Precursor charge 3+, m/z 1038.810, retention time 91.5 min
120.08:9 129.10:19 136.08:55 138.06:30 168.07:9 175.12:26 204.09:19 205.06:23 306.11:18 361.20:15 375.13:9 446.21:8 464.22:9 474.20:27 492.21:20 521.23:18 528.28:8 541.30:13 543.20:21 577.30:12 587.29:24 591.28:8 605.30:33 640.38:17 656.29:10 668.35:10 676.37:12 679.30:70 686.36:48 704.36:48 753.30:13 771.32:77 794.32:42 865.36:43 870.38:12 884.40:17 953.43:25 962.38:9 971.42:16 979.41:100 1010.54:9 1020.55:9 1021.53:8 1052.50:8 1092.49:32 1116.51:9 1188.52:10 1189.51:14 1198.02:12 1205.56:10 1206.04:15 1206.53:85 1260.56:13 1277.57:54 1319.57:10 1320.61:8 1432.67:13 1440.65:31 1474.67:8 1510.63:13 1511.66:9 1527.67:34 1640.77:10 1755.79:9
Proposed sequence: M[+15.9949]GTSVIVPTDGGDLDLSYANLNADGTC[+57.0215]WR (confidence 99%)
PTMs: oxidation on M1 and carbamidomethylation on C27
Elemental formula: C131H204N36O48S2
Calculated monoisotopic mass: 3113.4070 Da
Backbone bonds with an ion: 19 of 28
From protein: Lipocalin (LIPO, E6ZIH5)
Position in protein: 58-86
Measured neutral mass: 3113.408 Da
Residues whose order the peaks leave open: M1-G2, S4-V5, P8-L14, G25-T26
Peaks accounted for: y1 175.12; y2 361.20; y3 521.23; y5 679.30; y6 794.32; y7 865.36; y8 979.41; y9 1092.49; y10 1206.53; y11 1277.57; y12 1440.65; y13 1527.67; y14 1640.77; y15 1755.79; y22++ 1206.04; b2 205.06; b3 306.11; b5 492.21; b6 605.30; b7 704.36; b15 1474.67; y8-NH3 962.38; y10-H2O 1188.52; y10-NH3 1189.51; y11-NH3 1260.56; y13-NH3 1510.63; b4-H2O 375.13; b5-H2O 474.20; b6-CH4SO 541.30; b6-H2O 587.29; b7-H2O 686.36; a5 464.22; a6 577.30; a7 676.37; Imm-Y 136.08

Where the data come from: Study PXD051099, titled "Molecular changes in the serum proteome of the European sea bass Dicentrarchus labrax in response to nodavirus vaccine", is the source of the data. Sampled organism(s): Dicentrarchus labrax. Sample details: material: blood serum. The peptides result from digestion with trypsin. The measurements were made on Orbitrap Exploris 480.